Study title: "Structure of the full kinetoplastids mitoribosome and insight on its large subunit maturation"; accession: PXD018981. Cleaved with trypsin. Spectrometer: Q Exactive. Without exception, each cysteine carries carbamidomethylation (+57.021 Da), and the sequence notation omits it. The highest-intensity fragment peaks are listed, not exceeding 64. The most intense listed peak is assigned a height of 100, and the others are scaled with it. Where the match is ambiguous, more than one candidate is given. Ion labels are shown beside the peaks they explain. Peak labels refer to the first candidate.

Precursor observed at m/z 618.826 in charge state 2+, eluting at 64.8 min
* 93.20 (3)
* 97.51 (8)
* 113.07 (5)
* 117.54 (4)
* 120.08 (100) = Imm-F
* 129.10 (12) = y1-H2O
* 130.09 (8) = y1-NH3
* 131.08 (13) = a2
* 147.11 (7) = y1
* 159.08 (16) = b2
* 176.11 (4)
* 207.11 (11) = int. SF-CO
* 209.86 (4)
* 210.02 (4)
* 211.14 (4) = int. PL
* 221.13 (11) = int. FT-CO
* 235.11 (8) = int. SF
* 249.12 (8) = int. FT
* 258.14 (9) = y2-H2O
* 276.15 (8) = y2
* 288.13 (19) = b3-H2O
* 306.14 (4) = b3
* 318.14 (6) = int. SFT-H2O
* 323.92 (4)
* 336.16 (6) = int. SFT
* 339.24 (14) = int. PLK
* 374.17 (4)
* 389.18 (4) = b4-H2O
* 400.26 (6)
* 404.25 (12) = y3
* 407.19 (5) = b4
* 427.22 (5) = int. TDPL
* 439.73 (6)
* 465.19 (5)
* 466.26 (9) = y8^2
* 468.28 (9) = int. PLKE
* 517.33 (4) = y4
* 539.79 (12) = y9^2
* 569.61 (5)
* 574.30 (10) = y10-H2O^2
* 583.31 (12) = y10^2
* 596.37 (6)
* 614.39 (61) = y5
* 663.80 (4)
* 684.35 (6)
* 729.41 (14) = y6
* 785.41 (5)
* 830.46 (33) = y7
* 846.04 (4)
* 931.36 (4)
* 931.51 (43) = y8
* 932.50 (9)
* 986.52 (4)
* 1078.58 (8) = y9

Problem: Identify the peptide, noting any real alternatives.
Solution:
1) ASFTTDPLKEK - 99%